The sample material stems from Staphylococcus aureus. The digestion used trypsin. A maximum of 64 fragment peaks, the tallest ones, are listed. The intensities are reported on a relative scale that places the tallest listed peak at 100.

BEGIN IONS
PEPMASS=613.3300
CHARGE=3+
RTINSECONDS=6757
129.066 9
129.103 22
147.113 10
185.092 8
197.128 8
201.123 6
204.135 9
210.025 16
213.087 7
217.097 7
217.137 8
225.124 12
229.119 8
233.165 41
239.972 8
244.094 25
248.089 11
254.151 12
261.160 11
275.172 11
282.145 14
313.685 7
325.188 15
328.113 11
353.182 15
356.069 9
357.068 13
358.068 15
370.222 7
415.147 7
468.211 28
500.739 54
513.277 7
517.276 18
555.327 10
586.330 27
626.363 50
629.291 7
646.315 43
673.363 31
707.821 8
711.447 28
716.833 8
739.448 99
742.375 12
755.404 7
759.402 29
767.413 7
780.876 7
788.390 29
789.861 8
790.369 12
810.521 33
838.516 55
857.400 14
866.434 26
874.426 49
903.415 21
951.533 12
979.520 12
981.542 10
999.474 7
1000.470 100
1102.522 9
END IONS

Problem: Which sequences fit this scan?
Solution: RLGEVALVPDDSPISNR
Confidence in the match: secure
Alternative assignments: none

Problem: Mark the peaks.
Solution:
1000.470 → y9
739.448 → b7
838.516 → b8
500.739 → y9++
626.363 → b6
810.521 → a8
673.363 → y6
788.390 → y7
711.447 → a7
586.330 → y5
903.415 → y8
328.113 → internal PDD
555.327 → b5
415.147 → internal PDDS
313.685 → b6++

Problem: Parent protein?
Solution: Aminopeptidase (EIH03_11305, A0AB37XS82), residues 319 to 335 (other genes whose proteins hold it: 11).

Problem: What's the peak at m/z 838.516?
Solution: m/z 838.516, ion b8, the first 8 residues (RLGEVALV), charge 1+.

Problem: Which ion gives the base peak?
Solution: That's y9 at m/z 1000.470, in other words the last 9 residues (PDDSPISNR), charge 1+.

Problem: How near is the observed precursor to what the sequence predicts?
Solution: The computed m/z is 613.3304; the error is therefore -0.7 ppm.